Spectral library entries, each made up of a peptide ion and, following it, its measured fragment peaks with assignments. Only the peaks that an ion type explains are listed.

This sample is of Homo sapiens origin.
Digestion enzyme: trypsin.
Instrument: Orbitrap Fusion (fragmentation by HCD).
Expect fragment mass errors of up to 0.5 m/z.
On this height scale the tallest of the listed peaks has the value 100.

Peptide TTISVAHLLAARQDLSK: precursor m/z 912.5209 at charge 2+
403.5 21 b4
484.5 22 b5-H2O
555.5 15 b6-H2O
573.5 12 b6
626.4 21 y11 2+
682.2 14 b13 2+
710.5 34 b7
711.6 35 y13 2+
817.6 39 y7
823.6 45 b8
888.7 69 y8
903.5 33 prec-H2O 2+
936.7 32 b9
1001.7 100 y9
1002.7 60 y9 isotope
1007.7 42 b10
1114.8 80 y10
1115.8 48 y10 isotope
1234.8 17 b12 or y11-NH3
1251.8 95 y11
1252.8 69 y11 isotope
1322.9 83 y12
1323.8 59 y12 isotope
1421.9 16 y13
1423.0 14 y13 isotope
1477.9 16 b14
1479.0 14 b14 isotope
1509.0 22 y14
1510.0 20 y14 isotope
How sure: 99%

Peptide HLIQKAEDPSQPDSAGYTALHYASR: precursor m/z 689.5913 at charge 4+
136.1 13 imm. Y
175.1 11 y1
223.2 20 a2
251.2 32 b2
317.4 12 y5 2+
333.2 12 y3
346.3 10 b3-H2O or b6 2+
364.4 7 b3
468.5 24 b8 2+
492.3 12 b4
496.4 24 y4
497.5 9 y4 isotope
503.8 23 y14 3+
560.6 19 b10 2+
570.1 17 y10 2+
633.4 38 y5
649.0 26 y12 2+
706.6 12 y13 2+
746.5 26 y6
755.2 100 y14 2+
809.7 12 b15 2+
817.5 21 y7
818.5 10 y7 isotope
911.3 19 y17 2+
918.5 24 y8
935.6 24 b8
936.5 14 b8 isotope
1081.6 9 y9
1082.7 6 y9 isotope
1119.7 5 b10
1138.7 19 y10
1139.6 11 y10 isotope
1247.7 9 b11 or b23 2+
1296.8 6 y12
1297.8 5 y12 isotope
1508.8 5 y14
How sure: 99%

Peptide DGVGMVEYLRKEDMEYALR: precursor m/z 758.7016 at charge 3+
136.1 4 imm. Y
173.1 6 b2
175.1 5 y1
244.1 6 a3
272.2 6 b3
311.2 3 b4-H2O
329.3 5 b4
522.4 4 y4
668.6 8 y16 3+
712.6 7 y11 2+
782.5 9 y6
794.2 17 y12 2+
858.8 30 y13 2+
908.2 44 y14 2+
973.8 20 y15 2+
1002.3 100 y16 2+
How sure: 99%

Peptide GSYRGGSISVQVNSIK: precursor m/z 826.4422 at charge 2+
129.1 34 y1-H2O
136.1 26 imm. Y
147.2 50 y1
260.2 16 y2
347.3 26 y3
688.5 32 y6
778.4 29 b8
817.8 100 prec-H2O 2+
936.6 18 a10
964.6 59 b10
1092.6 62 b11
1093.6 18 b11 isotope
1163.6 28 a12
1188.8 15 y12
1191.7 42 b12
1305.8 28 b13
1306.8 14 b13 isotope
1374.8 16 b14-H2O
1392.8 25 b14
1477.9 14 a15
1505.8 17 b15
How sure: 99%

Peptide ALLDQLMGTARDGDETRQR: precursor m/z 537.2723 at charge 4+
157.1 32 a2 or y1-H2O
185.1 15 b2
280.9 17 y4 2+
345.2 12 y5 2+
431.4 17 y7 2+
454.8 6 y12 3+
498.5 13 y13 3+
572.8 12 y15-H2O 3+
578.9 44 y15 3+
617.3 100 y16 3+
654.9 92 y17 3+
681.5 8 y12 2+
738.2 12 y13-H2O 2+ or y13-NH3 2+
747.1 14 y13 2+
803.7 10 y14 2+
867.7 3 y15 2+
925.2 3 y16 2+
How sure: 99%